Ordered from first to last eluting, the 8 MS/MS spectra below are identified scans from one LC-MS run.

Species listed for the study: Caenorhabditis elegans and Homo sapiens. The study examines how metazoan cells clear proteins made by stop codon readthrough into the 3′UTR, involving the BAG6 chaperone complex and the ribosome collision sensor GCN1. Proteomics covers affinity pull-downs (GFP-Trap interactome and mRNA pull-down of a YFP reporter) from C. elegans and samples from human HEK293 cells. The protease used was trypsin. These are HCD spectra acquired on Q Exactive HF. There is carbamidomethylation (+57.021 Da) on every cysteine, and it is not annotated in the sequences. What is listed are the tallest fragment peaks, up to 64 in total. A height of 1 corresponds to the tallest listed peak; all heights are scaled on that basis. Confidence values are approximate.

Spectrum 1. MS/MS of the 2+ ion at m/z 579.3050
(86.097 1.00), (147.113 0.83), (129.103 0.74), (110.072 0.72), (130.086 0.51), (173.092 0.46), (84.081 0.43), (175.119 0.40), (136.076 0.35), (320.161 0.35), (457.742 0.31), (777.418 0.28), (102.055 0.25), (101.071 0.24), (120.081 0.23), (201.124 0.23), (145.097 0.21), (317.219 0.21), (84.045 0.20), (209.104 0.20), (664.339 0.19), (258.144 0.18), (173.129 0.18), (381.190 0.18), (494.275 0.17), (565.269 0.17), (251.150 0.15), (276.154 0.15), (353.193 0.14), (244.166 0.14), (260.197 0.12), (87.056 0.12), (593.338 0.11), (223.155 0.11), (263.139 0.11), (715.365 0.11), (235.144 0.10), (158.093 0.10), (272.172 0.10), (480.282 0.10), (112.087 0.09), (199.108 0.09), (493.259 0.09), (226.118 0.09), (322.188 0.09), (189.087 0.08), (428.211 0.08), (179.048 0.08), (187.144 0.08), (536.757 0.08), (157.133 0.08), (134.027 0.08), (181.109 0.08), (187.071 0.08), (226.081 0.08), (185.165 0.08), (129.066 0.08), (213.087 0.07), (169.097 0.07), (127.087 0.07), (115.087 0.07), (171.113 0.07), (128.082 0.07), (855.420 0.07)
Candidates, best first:
#1 TAAHLVSMAEK (prob. 0.99)
Peak labels:
- immonium E-H2O, 84.045
- immonium K-NH3, 84.081
- immonium L/I, 86.097
- immonium E, 102.055
- immonium H, 110.072
- y(1)-H2O, 129.103
- y(1)-NH3, 130.086
- a(2), 145.097
- y(1), 147.113
- b(2), 173.092
- internal AH-CO, 181.109
- internal AH, 209.104
- internal HL-CO, 223.155
- b(3)-H2O, 226.118
- internal HL, 251.150
- y(2)-H2O, 258.144
- y(2), 276.154
- internal AHL, 322.188
- a(4), 353.193
- b(4), 381.190
- y(8)++, 457.742
- y(9)++, 493.259
- b(5), 494.275
- y(5), 565.269
- b(6), 593.338
- y(6), 664.339
- y(7), 777.418

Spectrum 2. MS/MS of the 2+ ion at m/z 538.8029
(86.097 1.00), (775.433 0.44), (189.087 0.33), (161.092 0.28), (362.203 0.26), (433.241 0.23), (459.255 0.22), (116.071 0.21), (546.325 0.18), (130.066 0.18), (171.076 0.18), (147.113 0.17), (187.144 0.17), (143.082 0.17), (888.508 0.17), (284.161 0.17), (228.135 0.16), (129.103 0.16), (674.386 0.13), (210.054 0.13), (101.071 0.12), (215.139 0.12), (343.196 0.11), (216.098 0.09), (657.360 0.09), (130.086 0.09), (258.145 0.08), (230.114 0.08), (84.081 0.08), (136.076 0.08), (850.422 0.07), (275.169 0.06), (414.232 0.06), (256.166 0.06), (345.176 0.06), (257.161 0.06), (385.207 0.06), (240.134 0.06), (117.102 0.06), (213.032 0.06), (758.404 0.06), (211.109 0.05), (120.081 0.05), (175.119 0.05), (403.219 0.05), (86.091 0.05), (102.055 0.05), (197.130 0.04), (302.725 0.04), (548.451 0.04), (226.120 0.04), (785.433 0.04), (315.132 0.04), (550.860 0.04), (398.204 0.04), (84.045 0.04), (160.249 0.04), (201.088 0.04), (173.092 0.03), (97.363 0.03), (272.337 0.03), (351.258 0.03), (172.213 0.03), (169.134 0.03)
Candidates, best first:
#1 STITQLASQK (prob. 0.99)
Peak labels:
- immonium Q-NH3, 84.045
- immonium K-NH3, 84.081
- immonium L/I, 86.097
- immonium Q, 101.071
- y(1)-H2O, 129.103
- y(1)-NH3, 130.086
- y(1), 147.113
- a(2), 161.092
- b(2)-H2O, 171.076
- internal TI-CO, 187.144
- b(2), 189.087
- internal TI-H2O, 197.130
- internal TI, 215.139
- internal SQ, 216.098
- internal TQ, 230.114
- y(2)-H2O, 257.161
- y(2)-NH3, 258.145
- y(2), 275.169
- b(3)-H2O, 284.161
- internal ITQ, 343.196
- y(3)-NH3, 345.176
- y(3), 362.203
- b(4)-H2O, 385.207
- b(4), 403.219
- internal TQLA, 414.232
- y(4), 433.241
- y(5), 546.325
- y(6)-NH3, 657.360
- y(6), 674.386
- y(7)-NH3, 758.404
- y(7), 775.433
- y(8), 888.508

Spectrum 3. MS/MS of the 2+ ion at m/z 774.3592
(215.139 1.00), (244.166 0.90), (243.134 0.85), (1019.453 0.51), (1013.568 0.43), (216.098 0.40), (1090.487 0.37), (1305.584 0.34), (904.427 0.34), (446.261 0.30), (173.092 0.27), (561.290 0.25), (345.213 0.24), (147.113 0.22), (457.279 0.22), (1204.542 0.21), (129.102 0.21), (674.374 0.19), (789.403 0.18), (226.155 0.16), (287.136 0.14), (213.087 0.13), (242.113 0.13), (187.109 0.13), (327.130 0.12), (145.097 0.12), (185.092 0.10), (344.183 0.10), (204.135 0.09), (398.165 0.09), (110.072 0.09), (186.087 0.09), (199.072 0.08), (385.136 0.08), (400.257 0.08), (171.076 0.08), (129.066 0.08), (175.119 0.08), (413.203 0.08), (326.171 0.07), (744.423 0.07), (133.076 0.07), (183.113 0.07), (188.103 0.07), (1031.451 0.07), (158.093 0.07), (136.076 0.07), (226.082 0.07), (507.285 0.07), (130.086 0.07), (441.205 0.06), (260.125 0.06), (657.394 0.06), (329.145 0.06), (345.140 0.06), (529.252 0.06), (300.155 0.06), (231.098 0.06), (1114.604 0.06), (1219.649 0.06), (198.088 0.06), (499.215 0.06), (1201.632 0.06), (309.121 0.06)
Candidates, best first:
#1 LETNADDDLDTTPK (prob. 0.99)
Peak labels:
- y(1)-H2O, 129.102
- y(1)-NH3, 130.086
- y(1), 147.113
- internal NA-CO, 158.093
- internal NA, 186.087
- internal TN-CO, 188.103
- internal TN-H2O, 198.088
- internal ET-H2O, 213.087
- a(2), 215.139
- internal TN, 216.098
- y(2)-H2O, 226.155
- internal ET, 231.098
- b(2), 243.134
- y(2), 244.166
- internal TNA, 287.136
- internal TTP, 300.155
- b(3)-H2O, 326.171
- internal ETN-H2O, 327.130
- b(3), 344.183
- internal ETN, 345.140
- y(3), 345.213
- b(4)-NH3, 441.205
- y(4), 446.261
- y(5), 561.290
- y(6), 674.374
- y(7), 789.403
- y(8), 904.427
- y(9), 1019.453
- y(10), 1090.487
- y(11), 1204.542
- y(12), 1305.584

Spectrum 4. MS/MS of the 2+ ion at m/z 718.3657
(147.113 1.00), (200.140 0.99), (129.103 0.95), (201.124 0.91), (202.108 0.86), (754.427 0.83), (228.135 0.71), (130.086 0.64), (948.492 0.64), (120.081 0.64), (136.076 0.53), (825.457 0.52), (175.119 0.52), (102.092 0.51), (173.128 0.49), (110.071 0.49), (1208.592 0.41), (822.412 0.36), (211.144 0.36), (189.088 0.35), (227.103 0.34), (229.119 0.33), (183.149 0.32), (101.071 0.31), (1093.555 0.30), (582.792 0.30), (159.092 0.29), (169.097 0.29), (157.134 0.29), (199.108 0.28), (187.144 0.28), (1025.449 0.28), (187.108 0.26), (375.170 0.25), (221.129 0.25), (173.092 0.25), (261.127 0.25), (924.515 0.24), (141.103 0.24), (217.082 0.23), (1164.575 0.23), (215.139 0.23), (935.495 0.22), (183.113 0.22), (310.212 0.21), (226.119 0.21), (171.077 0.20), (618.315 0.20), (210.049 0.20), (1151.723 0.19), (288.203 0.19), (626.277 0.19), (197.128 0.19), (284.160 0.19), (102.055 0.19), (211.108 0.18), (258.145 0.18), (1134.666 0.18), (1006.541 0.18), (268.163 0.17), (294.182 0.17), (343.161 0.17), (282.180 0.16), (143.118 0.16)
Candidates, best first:
#1 NLDSAIADRDAFK (prob. 0.99)
Peak labels:
- immonium F, 120.081
- y(1)-H2O, 129.103
- y(1)-NH3, 130.086
- y(1), 147.113
- a(2), 200.140
- b(2)-NH3, 211.108
- b(2), 228.135
- y(2), 294.182
- b(3), 343.161
- y(7), 822.412
- y(8), 935.495
- y(9), 1006.541
- y(10), 1093.555
- y(11), 1208.592

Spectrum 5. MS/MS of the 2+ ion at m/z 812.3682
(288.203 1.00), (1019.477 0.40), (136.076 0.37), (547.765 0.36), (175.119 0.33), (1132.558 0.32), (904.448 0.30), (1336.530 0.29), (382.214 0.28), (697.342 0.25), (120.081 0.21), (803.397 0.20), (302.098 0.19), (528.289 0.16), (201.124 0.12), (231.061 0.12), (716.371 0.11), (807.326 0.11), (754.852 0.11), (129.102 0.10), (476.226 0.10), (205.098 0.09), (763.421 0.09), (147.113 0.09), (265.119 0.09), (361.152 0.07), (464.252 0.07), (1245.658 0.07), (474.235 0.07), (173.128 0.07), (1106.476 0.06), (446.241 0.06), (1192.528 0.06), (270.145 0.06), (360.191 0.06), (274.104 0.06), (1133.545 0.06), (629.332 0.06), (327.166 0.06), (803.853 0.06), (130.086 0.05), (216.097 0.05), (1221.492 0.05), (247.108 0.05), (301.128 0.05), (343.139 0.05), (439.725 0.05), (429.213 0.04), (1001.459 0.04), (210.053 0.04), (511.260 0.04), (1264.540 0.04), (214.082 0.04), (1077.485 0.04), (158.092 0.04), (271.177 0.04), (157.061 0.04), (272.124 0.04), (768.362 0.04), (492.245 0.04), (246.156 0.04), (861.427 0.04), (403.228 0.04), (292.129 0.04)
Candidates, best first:
#1 DDALDSEDFGRDLR (prob. 0.99)
Peak labels:
- immonium F, 120.081
- y(1)-NH3, 158.092
- y(1), 175.119
- internal FG, 205.098
- b(2), 231.061
- y(2)-NH3, 271.177
- a(3), 274.104
- y(2), 288.203
- b(3), 302.098
- y(3), 403.228
- y(7)++, 439.725
- internal DFGR, 476.226
- y(9)++, 547.765
- y(12)++, 697.342
- y(13)++, 754.852
- y(6), 763.421
- prec-NH3++, 803.853
- y(7)-NH3, 861.427
- y(10)-NH3, 1192.528
- b(11), 1221.492
- b(12), 1336.530

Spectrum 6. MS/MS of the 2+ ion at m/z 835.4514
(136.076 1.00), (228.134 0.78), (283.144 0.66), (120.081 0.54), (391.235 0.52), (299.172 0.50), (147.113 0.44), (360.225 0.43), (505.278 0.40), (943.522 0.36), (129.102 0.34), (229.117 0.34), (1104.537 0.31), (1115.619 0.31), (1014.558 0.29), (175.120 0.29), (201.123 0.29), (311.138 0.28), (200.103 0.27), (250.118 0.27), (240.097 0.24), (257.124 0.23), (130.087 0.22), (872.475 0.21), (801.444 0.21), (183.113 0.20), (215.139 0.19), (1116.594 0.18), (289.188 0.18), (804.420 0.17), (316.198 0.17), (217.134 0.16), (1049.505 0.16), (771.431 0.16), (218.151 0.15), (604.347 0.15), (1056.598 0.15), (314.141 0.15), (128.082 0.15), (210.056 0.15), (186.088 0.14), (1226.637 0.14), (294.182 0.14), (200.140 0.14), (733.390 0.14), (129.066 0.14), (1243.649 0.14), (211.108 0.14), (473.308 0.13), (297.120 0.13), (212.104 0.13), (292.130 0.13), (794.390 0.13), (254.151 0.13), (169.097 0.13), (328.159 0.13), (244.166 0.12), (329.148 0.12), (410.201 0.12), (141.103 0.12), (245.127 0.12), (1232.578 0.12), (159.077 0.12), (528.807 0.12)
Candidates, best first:
#1 LNAQQTAAAEQAIAAAK (prob. 0.99)
Peak labels:
- y(1)-H2O, 129.102
- y(1)-NH3, 130.087
- y(1), 147.113
- a(2), 200.140
- y(2)-NH3, 201.123
- b(2)-NH3, 211.108
- y(2), 218.151
- b(2), 228.134
- y(3), 289.188
- b(3), 299.172
- internal AEQ-H2O, 311.138
- internal AQQ, 328.159
- internal AEQ, 329.148
- y(4), 360.225
- b(4)-NH3, 410.201
- y(5), 473.308
- y(8), 801.444
- y(10), 943.522
- y(11), 1014.558
- y(13)-NH3, 1226.637

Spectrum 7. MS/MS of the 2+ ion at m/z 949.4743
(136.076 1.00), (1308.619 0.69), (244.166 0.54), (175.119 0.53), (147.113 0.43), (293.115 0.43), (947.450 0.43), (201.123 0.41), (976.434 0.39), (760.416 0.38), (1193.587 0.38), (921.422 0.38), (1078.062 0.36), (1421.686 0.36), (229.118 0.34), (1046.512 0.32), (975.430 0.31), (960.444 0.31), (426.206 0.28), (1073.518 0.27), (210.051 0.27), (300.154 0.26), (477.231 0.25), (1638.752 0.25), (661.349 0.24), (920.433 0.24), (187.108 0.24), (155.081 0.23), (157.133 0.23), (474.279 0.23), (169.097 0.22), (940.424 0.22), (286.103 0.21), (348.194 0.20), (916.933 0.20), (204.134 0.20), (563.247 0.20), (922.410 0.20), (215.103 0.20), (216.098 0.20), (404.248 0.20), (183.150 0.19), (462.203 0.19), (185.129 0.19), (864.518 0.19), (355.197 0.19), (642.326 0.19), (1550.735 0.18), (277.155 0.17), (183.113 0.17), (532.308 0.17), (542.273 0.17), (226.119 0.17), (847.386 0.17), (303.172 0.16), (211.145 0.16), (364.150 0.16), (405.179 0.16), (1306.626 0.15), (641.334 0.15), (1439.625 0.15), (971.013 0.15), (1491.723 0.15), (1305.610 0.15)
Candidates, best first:
#1 LAYEIDFVTEQDGNRK (prob. 0.99)
Peak labels:
- immonium Y, 136.076
- y(1), 147.113
- a(2), 157.133
- b(2), 185.129
- b(3), 348.194
- internal AYE, 364.150
- y(4), 474.279
- b(4), 477.231
- y(8), 947.450
- y(9), 1046.512
- y(10), 1193.587
- y(11), 1308.619
- y(12), 1421.686
- y(13), 1550.735

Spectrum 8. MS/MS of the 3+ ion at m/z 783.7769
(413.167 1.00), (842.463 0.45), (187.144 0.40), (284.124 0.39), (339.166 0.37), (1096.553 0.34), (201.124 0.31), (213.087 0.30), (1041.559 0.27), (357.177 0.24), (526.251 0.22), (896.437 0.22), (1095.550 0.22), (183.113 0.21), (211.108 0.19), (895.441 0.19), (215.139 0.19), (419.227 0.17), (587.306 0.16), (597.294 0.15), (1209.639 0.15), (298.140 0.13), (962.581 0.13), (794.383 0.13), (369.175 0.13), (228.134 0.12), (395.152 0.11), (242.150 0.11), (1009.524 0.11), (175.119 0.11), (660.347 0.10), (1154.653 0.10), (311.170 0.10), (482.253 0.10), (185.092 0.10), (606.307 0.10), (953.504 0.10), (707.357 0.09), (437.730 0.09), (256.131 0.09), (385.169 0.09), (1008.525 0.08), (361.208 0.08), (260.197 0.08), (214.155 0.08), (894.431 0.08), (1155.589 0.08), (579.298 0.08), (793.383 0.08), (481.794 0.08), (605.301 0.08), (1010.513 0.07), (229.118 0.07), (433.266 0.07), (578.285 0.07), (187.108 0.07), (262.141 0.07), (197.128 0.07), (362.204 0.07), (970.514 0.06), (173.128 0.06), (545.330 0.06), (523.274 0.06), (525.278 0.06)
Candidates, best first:
#1 TIAGHGTVHLGEITPHNILQLK (prob. 0.90)
Peak labels:
- a(2), 187.144
- b(2)-H2O, 197.128
- b(2), 215.139
- y(2), 260.197
- y(7)++, 433.266
- b(9)++, 437.730
- y(8)++, 481.794
- b(12)++, 587.306
- y(8), 962.581
- b(12)-H2O, 1155.589
Looks chimeric with: EVQLSLTSTWGSQK/2 at m/z 782.41, with b(2) 229.118, b(3) 357.177, y(3) 362.204, y(4) 419.227, y(5) 605.301, y(7) 793.383, y(8) 894.431